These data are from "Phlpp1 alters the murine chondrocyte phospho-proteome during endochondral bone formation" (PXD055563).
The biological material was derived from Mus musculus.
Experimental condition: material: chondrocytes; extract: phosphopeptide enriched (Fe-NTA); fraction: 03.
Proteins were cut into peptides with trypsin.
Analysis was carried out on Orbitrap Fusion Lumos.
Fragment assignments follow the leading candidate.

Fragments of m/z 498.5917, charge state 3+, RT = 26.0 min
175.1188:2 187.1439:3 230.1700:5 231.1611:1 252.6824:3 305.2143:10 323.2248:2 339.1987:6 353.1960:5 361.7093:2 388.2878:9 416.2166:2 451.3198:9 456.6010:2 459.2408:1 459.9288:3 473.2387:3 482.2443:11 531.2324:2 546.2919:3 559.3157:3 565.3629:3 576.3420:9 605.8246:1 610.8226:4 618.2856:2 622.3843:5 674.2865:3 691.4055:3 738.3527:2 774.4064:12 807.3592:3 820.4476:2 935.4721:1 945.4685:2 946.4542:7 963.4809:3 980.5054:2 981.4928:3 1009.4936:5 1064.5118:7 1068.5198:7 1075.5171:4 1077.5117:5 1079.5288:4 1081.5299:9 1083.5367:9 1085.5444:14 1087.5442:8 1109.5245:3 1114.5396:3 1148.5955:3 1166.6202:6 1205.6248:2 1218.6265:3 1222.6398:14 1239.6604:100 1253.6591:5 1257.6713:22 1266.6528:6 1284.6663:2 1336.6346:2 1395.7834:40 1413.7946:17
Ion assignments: 231.1611 b(1)^2 | 305.2143 tag ion | 353.1960 b(3)^2 | 416.2166 b(5)-H3PO4^2 | 451.3198 y(1) | 473.2387 b(6)-H3PO4^2 | 559.3157 b(2)-NH3 | 565.3629 y(2) | 576.3420 b(2) | 622.3843 y(3) | 691.4055 y(4)-H3PO4 | 774.4064 b(4)-H3PO4 | 820.4476 y(5)-H3PO4 | 935.4721 y(6)-H3PO4 | 945.4685 b(6)-H3PO4
Matches:
* (+304.21)-RDES(+79.97)GNK(+304.21), probability 0.90
Modifications: a TMTpro tag on the N-terminus, phosphorylation on S4 and a TMTpro tag on K7 | Elemental formula: C46[13C]14H103N14[15N]4O23P | Error: +0.0 ppm | Cleavages seen: 6 of 6 | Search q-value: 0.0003 | Protein match: ADP-ribose pyrophosphatase, mitochondrial (Nudt9, Q8BVU5) | Residues: 180-186 | Stretches of unproven order: none